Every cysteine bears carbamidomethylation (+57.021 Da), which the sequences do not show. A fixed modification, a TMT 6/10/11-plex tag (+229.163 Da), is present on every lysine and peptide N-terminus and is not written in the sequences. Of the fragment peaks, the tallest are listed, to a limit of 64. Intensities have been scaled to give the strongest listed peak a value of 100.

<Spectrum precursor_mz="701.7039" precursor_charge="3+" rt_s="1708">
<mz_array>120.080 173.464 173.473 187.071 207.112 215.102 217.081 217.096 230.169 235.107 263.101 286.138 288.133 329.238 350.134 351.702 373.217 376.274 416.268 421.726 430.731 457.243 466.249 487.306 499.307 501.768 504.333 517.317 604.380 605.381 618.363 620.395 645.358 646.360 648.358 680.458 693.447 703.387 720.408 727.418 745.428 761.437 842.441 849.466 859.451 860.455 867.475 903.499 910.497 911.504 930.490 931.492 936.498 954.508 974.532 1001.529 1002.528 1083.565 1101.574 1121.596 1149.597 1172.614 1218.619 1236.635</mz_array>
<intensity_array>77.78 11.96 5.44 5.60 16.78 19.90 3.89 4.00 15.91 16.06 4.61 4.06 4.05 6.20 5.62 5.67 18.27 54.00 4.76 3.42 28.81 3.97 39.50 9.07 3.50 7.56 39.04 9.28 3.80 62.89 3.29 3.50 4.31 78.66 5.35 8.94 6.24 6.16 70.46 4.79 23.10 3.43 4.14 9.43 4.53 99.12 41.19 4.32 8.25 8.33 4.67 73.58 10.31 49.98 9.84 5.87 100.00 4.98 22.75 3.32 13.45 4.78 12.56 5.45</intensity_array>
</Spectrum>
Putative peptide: VSTEVDAAFSFDTQK
Match confidence: very high
Theoretical neutral mass: 2102.0937 Da
Error: -1.8 ppm
Explained intensity: 84%
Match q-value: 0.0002
From protein: Transaldolase (CTHT_0013420, G0S1F6)
Location: 94-108
Organism: Chaetomium thermophilum
Precursor neutral mass: 2102.090 Da
Order taken from the database: none
Peaks accounted for: imm F 120.08, int. DA 187.07, int. FS-CO 207.11, int. VD 215.10, int. DT 217.08, int. FS-H2O 217.10, cleaved tag 230.17, int. FS 235.11, int. FD 263.10, int. VDA 286.14, b1 329.24, int. SFD 350.13, y4-H2O++ 351.70, y1 376.27, b2 416.27, y2-NH3 487.31, b3-H2O 499.31, y2 504.33, b3 517.32, y3 605.38, a4 618.36, b4 646.36, y4-NH3 703.39, y4 720.41, b5-H2O 727.42, b5 745.43, b6-H2O 842.44, y5-H2O 849.47, b6 860.46, y5 867.48, a7 903.50, b7 931.49, y6-H2O 936.50, y6 954.51, a8 974.53, b8 1002.53, y7-H2O 1083.57, y7 1101.57, a9 1121.60, b9 1149.60, y8 1172.61, b10-H2O 1218.62, b10 1236.64

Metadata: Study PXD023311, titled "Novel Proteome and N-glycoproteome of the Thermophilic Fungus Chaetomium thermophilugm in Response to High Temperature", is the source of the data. The sample derives from Thermochaetoides thermophila. Sample conditions: strain: CGMCC 3.17990; material: mycelium; medium: CCM medium; time: 3 days growth; temperature: 30, 50 and 55 °C mixed in one TMT set; fraction: 15. Proteins were digested with trypsin. Data were collected with HCD fragmentation on Q Exactive Plus.